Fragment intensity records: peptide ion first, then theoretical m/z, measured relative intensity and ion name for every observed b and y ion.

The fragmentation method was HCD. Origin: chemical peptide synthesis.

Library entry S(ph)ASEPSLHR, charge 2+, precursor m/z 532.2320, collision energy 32
moz:175.1190, rel_int:8, ann:y1+
moz:239.0428, rel_int:4, ann:b2+
moz:305.1770, rel_int:11, ann:y5++
moz:312.1779, rel_int:5, ann:y2+
moz:326.0748, rel_int:3, ann:b3+
moz:413.2143, rel_int:2, ann:y7++
moz:425.2619, rel_int:2, ann:y3+
moz:512.2939, rel_int:6, ann:y4+
moz:609.3467, rel_int:100, ann:y5+
moz:738.3893, rel_int:14, ann:y6+
moz:825.4213, rel_int:7, ann:y7+

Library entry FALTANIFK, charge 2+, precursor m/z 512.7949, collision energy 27
moz:147.1128, rel_int:4, ann:y1+
moz:219.1128, rel_int:59, ann:b2+
moz:294.1812, rel_int:3, ann:y2+
moz:332.1969, rel_int:8, ann:b3+
moz:403.7422, rel_int:3, ann:y7++
moz:521.3082, rel_int:4, ann:y4+
moz:592.3453, rel_int:21, ann:y5+
moz:693.3930, rel_int:67, ann:y6+
moz:806.4771, rel_int:100, ann:y7+
moz:877.5142, rel_int:22, ann:y8+

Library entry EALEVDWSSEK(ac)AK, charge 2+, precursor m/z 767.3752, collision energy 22
moz:147.1128, rel_int:6, ann:y1+
moz:201.0870, rel_int:16, ann:b2+
moz:218.1499, rel_int:7, ann:y2+
moz:314.1711, rel_int:15, ann:b3+
moz:388.2554, rel_int:7, ann:y3+
moz:443.2137, rel_int:29, ann:b4+
moz:517.2980, rel_int:5, ann:y4+
moz:542.2820, rel_int:23, ann:b5+
moz:546.2720, rel_int:2, ann:y9++
moz:604.3301, rel_int:19, ann:y5+
moz:610.7933, rel_int:6, ann:y10++
moz:657.3090, rel_int:11, ann:b6+
moz:667.3353, rel_int:27, ann:y11++
moz:691.3621, rel_int:43, ann:y6+
moz:702.8539, rel_int:3, ann:y12++
moz:843.3883, rel_int:10, ann:b7+
moz:877.4414, rel_int:35, ann:y7+
moz:930.4203, rel_int:5, ann:b8+
moz:992.4683, rel_int:100, ann:y8+
moz:1017.4524, rel_int:1, ann:b9+
moz:1091.5367, rel_int:58, ann:y9+
moz:1146.4950, rel_int:1, ann:b10+
moz:1220.5793, rel_int:34, ann:y10+
moz:1316.6005, rel_int:4, ann:b11+
moz:1333.6635, rel_int:6, ann:y11+
moz:1387.6376, rel_int:3, ann:b12+

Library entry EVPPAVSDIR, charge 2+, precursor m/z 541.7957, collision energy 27
moz:229.1183, rel_int:2, ann:b2+
moz:288.2030, rel_int:14, ann:y2+
moz:379.2138, rel_int:5, ann:y7++
moz:427.7402, rel_int:100, ann:y8++
moz:490.2620, rel_int:1, ann:y4+
moz:589.3304, rel_int:1, ann:y5+
moz:660.3675, rel_int:1, ann:y6+
moz:757.4203, rel_int:7, ann:y7+
moz:854.4730, rel_int:7, ann:y8+

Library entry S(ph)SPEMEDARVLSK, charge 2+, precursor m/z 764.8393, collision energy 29
moz:147.1128, rel_int:7, ann:y1+
moz:234.1448, rel_int:16, ann:y2+
moz:347.2289, rel_int:6, ann:y3+
moz:446.2973, rel_int:3, ann:y4+
moz:481.1330, rel_int:1, ann:b4+
moz:524.7764, rel_int:2, ann:y9++
moz:589.2977, rel_int:2, ann:y10++
moz:602.3984, rel_int:3, ann:y5+
moz:637.8241, rel_int:100, ann:y11++
moz:673.4355, rel_int:17, ann:y6+
moz:681.3401, rel_int:28, ann:y12++
moz:788.4625, rel_int:13, ann:y7+
moz:917.5051, rel_int:16, ann:y8+
moz:1048.5455, rel_int:16, ann:y9+
moz:1177.5881, rel_int:21, ann:y10+
moz:1274.6409, rel_int:5, ann:y11+
moz:1295.5337, rel_int:3, ann:b11+

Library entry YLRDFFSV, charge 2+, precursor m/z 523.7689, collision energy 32
moz:118.0863, rel_int:54, ann:y1+
moz:205.1183, rel_int:84, ann:y2+
moz:277.1547, rel_int:3, ann:b2+
moz:348.1792, rel_int:2, ann:b5++
moz:433.2558, rel_int:7, ann:b3+
moz:465.2294, rel_int:6, ann:b7++
moz:548.2827, rel_int:22, ann:b4+
moz:695.3511, rel_int:53, ann:b5+
moz:770.3832, rel_int:19, ann:y6+
moz:842.4196, rel_int:100, ann:b6+
moz:883.4672, rel_int:8, ann:y7+
moz:929.4516, rel_int:45, ann:b7+